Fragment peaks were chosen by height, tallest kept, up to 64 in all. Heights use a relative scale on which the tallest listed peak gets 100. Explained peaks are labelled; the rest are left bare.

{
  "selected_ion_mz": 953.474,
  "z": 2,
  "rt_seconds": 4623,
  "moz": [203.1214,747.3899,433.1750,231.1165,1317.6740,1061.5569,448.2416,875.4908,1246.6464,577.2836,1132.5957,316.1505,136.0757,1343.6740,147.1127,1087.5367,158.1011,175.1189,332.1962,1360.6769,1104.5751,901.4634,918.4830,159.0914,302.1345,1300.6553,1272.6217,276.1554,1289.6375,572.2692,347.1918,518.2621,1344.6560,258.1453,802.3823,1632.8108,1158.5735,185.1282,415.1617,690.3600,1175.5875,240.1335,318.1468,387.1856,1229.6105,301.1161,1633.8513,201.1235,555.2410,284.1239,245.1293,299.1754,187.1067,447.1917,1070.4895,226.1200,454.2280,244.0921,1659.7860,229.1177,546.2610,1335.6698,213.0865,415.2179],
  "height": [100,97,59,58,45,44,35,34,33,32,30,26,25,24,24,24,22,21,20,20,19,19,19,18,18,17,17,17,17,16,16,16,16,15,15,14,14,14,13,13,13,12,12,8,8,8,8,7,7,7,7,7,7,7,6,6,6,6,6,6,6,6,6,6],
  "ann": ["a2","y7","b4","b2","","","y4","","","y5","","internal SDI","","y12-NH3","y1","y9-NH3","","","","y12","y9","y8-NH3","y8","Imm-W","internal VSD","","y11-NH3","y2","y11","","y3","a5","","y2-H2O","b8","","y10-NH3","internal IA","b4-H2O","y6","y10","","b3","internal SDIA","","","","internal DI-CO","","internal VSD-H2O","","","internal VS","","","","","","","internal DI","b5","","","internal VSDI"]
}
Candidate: MVSDIANAWK[Carbamyl]GLETAEK (prob. 90%)
Elemental formula: C82H132N22O28S
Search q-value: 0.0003
Protein: F-actin cross-linking protein (DPMN_090261, A0A9D4KXE1)
Precursor neutral mass: 1904.933 Da
Order not fixed by the main ion series: M1-V2

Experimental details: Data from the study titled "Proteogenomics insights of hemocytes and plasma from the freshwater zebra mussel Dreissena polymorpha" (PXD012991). The sample derives from Dreissena polymorpha. Proteogenomic study of zebra mussel hemolymph combining RNA-seq-derived protein databases with shotgun proteomics to discover immune proteins in hemocytes and plasma. Four hemolymph-derived protein samples were analysed. Proteins were digested with trypsin. The measurements were made on Q Exactive.